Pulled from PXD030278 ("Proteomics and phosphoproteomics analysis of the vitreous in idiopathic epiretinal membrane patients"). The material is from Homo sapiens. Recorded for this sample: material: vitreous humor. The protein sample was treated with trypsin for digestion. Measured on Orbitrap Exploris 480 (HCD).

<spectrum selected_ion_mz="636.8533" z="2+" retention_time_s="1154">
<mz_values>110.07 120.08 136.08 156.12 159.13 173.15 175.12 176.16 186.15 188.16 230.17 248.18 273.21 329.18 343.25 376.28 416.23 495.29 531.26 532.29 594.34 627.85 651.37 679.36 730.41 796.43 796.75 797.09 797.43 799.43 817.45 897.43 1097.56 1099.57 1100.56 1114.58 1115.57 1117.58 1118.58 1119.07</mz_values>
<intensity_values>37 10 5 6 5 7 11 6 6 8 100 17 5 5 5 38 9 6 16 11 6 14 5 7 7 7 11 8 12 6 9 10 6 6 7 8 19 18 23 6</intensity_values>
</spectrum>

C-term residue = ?
K = lysine.

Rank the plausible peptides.
[TMT6plex]-SSGAFW[Dioxidation]K[TMT6plex] (probable)

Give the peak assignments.
imm(F) (120.08) | cleaved tag (230.17) | y1 (376.28) | b4 (532.29) | y2 (594.34) | parent-H2O^2 (627.85) | a5 (651.37) | b5 (679.36) | b6 (897.43)

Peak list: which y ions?
y1 and y2.

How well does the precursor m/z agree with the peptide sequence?
The calculated m/z is 636.8531, so the error is +0.4 ppm.

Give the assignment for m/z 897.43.
That's b6 at m/z 897.43, in other words the first 6 residues (SSGAFW), charge 1+.

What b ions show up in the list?
b4, b5 and b6.